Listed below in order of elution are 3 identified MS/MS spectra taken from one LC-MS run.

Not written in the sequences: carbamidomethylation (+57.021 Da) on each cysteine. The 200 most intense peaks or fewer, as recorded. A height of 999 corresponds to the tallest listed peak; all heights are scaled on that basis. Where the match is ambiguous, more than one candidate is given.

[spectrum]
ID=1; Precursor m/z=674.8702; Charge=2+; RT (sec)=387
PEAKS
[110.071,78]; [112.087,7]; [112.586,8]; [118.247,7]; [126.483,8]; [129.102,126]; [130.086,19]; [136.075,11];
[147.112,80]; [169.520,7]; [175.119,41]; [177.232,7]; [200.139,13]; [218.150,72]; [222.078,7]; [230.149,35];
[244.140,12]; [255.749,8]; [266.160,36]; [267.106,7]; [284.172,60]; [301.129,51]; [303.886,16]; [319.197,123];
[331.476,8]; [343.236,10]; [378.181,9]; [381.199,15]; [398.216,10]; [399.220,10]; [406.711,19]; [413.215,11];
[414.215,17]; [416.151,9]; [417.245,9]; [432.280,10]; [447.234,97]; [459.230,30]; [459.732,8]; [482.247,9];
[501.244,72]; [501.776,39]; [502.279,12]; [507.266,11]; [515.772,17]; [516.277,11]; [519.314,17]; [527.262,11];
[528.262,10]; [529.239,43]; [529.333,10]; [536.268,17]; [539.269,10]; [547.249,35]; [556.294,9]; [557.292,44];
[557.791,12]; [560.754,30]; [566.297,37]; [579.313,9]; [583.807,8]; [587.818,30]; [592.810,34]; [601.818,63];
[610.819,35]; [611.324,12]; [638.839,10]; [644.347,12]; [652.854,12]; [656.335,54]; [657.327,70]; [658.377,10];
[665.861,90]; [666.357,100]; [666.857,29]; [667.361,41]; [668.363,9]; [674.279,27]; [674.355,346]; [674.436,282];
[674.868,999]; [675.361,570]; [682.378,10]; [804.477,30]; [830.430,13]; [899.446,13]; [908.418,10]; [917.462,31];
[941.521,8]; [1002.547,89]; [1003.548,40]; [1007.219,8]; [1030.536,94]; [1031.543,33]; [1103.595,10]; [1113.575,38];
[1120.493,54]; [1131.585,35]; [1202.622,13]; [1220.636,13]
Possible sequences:
1. RSHTGKYSITAK (prob. 0.99)
Molecular formula: C58H97N19O18
Intensity explained: 52%
Stretches of unproven order: R1-S2
Peak assignments: 110.071 = imm H | 112.087 = imm R-NH3 | 129.102 = y1-H2O | 130.086 = y1-NH3 | 136.075 = imm Y | 147.112 = y1 | 200.139 = y2-H2O | 218.150 = y2 | 244.140 = b2 | 319.197 = y3 | 381.199 = b3 | 406.711 = b7-H2O²⁺ | 432.280 = y4 | 459.230 = b8²⁺ | 459.732 = b8²⁺+i | 482.247 = b4 | 507.266 = b9-NH3²⁺ | 515.772 = b9²⁺ | 516.277 = b9²⁺+i | 519.314 = y5 | 539.269 = b5 | 557.292 = b10-H2O²⁺ | 557.791 = b10-H2O²⁺+i | 566.297 = b10²⁺ | 587.818 = y11-H2O²⁺ | 592.810 = b11-H2O²⁺ | 601.818 = b11²⁺ | 665.861 = p-H2O²⁺ | 666.357 = p-NH3²⁺ | 666.857 = p-NH3²⁺+i | 667.361 = p-NH3²⁺+2i | 674.868 = p²⁺ | 682.378 = y6 | 830.430 = b7 | 899.446 = b8-H2O | 917.462 = b8 | 1002.547 = a9 | 1003.548 = a9+i | 1030.536 = b9 | 1031.543 = b9+i | 1103.595 = a10 | 1113.575 = b10-H2O | 1131.585 = b10 | 1202.622 = b11

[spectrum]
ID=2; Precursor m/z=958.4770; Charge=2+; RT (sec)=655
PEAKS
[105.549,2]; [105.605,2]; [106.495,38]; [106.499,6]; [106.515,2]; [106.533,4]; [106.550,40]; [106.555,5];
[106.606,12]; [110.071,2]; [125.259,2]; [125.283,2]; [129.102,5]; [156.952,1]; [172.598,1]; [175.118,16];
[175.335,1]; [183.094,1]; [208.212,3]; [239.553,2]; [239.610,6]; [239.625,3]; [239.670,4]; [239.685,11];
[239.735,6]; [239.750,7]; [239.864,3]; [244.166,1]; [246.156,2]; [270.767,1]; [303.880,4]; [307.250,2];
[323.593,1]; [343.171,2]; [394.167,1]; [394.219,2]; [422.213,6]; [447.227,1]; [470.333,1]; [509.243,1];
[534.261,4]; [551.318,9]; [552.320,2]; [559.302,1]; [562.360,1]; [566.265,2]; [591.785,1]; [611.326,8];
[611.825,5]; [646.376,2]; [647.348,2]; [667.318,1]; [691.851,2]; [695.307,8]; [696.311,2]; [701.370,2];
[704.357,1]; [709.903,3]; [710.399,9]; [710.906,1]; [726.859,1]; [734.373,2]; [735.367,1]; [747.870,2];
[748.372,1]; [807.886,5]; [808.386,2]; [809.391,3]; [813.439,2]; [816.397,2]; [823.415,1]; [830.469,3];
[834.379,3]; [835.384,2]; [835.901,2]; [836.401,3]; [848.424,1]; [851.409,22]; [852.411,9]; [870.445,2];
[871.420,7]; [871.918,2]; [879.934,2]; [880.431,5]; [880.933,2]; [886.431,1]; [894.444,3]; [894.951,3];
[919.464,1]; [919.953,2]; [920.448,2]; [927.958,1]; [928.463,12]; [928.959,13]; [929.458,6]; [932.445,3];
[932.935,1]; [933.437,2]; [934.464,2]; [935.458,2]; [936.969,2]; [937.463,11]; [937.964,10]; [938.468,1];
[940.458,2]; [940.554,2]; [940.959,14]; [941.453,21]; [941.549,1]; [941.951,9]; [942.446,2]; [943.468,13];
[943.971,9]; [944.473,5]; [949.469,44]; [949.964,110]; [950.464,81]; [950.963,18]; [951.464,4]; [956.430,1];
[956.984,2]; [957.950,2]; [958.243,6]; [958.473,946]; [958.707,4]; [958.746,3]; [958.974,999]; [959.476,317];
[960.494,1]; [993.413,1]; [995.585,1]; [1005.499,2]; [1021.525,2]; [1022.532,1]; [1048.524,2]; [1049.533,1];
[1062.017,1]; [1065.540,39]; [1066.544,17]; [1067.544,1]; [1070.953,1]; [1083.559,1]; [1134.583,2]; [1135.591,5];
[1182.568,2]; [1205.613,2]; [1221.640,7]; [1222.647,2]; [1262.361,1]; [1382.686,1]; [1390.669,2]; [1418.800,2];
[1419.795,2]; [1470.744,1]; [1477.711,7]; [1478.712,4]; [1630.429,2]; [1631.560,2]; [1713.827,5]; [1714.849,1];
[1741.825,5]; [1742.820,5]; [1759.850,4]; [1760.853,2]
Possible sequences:
1. GAGVHSGERPPHSLSSNAR (prob. 0.99)
Molecular formula: C78H126N30O27
Intensity explained: 86%
Stretches of unproven order: G1-A2, G3-V4, P10-H12, S16-N17
Peak assignments: 110.071 = imm H | 175.118 = y1 | 246.156 = y2 | 343.171 = y3-NH3 | 394.219 = a5 | 422.213 = b5 | 447.227 = y4 | 509.243 = b6 | 534.261 = y5 | 566.265 = b7 | 591.785 = b12²⁺ | 611.326 = y11²⁺ | 611.825 = y11²⁺+i | 647.348 = y6 | 667.318 = a8 | 691.851 = b14²⁺ | 695.307 = b8 | 696.311 = b8+i | 704.357 = y13²⁺ | 734.373 = y7 | 735.367 = b15²⁺ | 747.870 = y14²⁺ | 748.372 = y14²⁺+i | 807.886 = y15-NH3²⁺ | 808.386 = y15-NH3²⁺+i | 816.397 = y15²⁺ | 823.415 = a9 | 834.379 = b9-NH3 | 835.384 = b9-NH3+i | 835.901 = b17²⁺ | 836.401 = b17²⁺+i | 851.409 = b9 | 852.411 = b9+i | 871.420 = b18²⁺ | 871.918 = b18²⁺+i | 894.444 = y17²⁺ | 894.951 = y17²⁺+i | 949.469 = p-H2O²⁺ | 949.964 = p-NH3²⁺ | 950.464 = p-NH3²⁺+i | 950.963 = p-NH3²⁺+2i | 951.464 = p-NH3²⁺+3i | 958.473 = p²⁺ | 958.974 = p²⁺+i | 959.476 = p²⁺+2i | 1065.540 = y10 | 1066.544 = y10+i | 1067.544 = y10+2i | 1182.568 = b12 | 1221.640 = y11 | 1222.647 = y11+i | 1382.686 = b14 | 1390.669 = y13-NH3 | 1477.711 = y14-NH3 | 1478.712 = y14-NH3+i | 1713.827 = y16-NH3 | 1741.825 = b18 | 1742.820 = b18+i

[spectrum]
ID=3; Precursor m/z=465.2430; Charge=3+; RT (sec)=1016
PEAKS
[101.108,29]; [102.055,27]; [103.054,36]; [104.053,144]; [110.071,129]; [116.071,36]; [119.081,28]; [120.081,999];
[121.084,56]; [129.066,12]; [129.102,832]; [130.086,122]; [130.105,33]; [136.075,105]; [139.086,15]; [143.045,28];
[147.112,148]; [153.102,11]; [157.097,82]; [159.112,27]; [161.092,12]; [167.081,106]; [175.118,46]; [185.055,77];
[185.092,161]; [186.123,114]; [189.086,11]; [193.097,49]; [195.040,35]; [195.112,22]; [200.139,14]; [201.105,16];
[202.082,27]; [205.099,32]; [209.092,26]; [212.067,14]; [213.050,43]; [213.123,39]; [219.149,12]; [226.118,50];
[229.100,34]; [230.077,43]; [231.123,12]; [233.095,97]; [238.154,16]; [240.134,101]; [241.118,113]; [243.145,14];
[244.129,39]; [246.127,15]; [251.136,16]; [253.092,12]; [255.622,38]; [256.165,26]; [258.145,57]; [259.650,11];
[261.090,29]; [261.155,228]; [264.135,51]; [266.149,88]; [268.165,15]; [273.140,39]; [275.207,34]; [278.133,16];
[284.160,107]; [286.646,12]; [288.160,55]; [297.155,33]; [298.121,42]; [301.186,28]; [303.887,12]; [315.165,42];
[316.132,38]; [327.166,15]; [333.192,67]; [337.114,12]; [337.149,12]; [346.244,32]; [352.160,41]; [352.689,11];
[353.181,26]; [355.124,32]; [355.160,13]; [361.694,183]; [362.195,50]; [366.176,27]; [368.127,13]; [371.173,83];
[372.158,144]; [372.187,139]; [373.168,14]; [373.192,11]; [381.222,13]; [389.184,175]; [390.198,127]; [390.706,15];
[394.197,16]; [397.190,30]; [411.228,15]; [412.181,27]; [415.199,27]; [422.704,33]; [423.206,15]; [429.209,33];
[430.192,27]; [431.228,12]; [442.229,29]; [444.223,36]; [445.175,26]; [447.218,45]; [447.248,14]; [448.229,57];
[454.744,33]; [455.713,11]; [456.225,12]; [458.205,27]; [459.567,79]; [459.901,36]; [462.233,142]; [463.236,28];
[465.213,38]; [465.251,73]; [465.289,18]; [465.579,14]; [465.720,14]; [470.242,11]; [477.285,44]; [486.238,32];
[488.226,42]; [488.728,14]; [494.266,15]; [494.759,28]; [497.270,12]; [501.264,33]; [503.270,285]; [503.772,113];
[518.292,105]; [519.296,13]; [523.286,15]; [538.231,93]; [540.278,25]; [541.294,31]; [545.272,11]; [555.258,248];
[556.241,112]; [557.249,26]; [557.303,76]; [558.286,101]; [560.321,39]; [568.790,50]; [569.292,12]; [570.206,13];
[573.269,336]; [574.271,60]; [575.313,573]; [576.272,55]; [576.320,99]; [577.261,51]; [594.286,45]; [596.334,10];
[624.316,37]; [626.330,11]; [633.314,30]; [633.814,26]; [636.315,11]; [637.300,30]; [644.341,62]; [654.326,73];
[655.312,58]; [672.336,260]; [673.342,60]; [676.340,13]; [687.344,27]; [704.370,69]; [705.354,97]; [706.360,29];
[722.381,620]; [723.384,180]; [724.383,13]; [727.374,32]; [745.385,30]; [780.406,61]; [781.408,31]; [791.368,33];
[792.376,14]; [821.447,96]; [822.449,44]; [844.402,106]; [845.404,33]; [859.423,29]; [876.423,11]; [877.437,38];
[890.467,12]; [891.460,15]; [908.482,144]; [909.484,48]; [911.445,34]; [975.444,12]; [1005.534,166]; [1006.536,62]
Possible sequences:
1. KEMPSVFGKENK (prob. 0.99)
Molecular formula: C61H100N16O19S
Intensity explained: 76%
Stretches of unproven order: none
Peak assignments: 101.108 = a1 | 102.055 = imm E | 104.053 = imm M | 120.081 = imm F | 121.084 = imm F+i | 129.102 = y1-H2O | 130.086 = y1-NH3 | 130.105 = y1-H2O+i | 147.112 = y1 | 157.097 = internal-PS-CO | 167.081 = internal-PS-H2O | 185.092 = internal-PS | 186.123 = internal-GK | 201.105 = internal-MP-CO | 205.099 = internal-FG | 229.100 = internal-MP | 233.095 = internal-EM-CO | 240.134 = b2-H2O | 241.118 = b2-NH3 | 243.145 = y2-H2O | 244.129 = y2-NH3 | 251.136 = y4-NH3²⁺ | 258.145 = b2 | 259.650 = y4²⁺ | 261.090 = internal-EM | 261.155 = y2 | 266.149 = internal-PSV-H2O | 278.133 = b5-H2O²⁺ | 284.160 = internal-PSV | 288.160 = y5²⁺ | 297.155 = internal-GKE-H2O | 298.121 = internal-MPS-H2O | 315.165 = internal-GKE | 316.132 = internal-MPS | 333.192 = internal-FGK | 352.689 = y6-H2O²⁺ | 353.181 = y6-NH3²⁺ | 361.694 = y6²⁺ | 362.195 = y6²⁺+i | 371.173 = b3-H2O | 372.158 = b3-NH3 | 372.187 = y3-H2O | 373.168 = y3-NH3 | 373.192 = y3-H2O+i | 389.184 = b3 | 390.198 = y3 | 411.228 = y7²⁺ | 415.199 = internal-MPSV | 429.209 = internal-GKEN | 431.228 = internal-PSVF | 445.175 = internal-EMPS | 454.744 = y8²⁺ | 459.567 = p-NH3³⁺ | 459.901 = p-NH3³⁺+i | 462.233 = internal-FGKE | 463.236 = internal-FGKE+i | 486.238 = b4 | 494.266 = y9-H2O²⁺ | 494.759 = y9-NH3²⁺ | 501.264 = y4-NH3 | 503.270 = y9²⁺ | 503.772 = y9²⁺+i | 518.292 = y4 | 519.296 = y4+i | 545.272 = a5 | 555.258 = b5-H2O | 556.241 = b5-NH3 | 557.249 = b5-NH3+i | 557.303 = y5-H2O | 558.286 = y5-NH3 | 568.790 = y10²⁺ | 569.292 = y10²⁺+i | 573.269 = b5 | 574.271 = b5+i | 575.313 = y5 | 576.320 = y5+i | 633.314 = y11²⁺ | 633.814 = y11²⁺+i | 644.341 = a6 | 654.326 = b6-H2O | 655.312 = b6-NH3 | 672.336 = b6 | 673.342 = b6+i | 704.370 = y6-H2O | 705.354 = y6-NH3 | 706.360 = y6-NH3+i | 722.381 = y6 | 723.384 = y6+i | 724.383 = y6+2i | 821.447 = y7 | 822.449 = y7+i | 876.423 = b8 | 890.467 = y8-H2O | 891.460 = y8-NH3 | 908.482 = y8 | 909.484 = y8+i | 1005.534 = y9 | 1006.536 = y9+i

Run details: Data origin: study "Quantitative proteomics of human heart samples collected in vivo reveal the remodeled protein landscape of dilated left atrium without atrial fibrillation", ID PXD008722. The biological source of the sample is Homo sapiens. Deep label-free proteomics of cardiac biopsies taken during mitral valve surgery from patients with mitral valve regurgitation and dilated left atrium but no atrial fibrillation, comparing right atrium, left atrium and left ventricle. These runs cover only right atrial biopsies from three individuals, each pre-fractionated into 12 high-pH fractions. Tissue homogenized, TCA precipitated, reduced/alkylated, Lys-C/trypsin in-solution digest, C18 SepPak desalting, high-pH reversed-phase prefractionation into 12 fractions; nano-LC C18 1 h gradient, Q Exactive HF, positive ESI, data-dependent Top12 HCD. The sample: material: right atrium biopsy; clinical group: mitral valve regurgitation; fraction: 12. The proteins underwent trypsin digestion. Peptides were fragmented with HCD.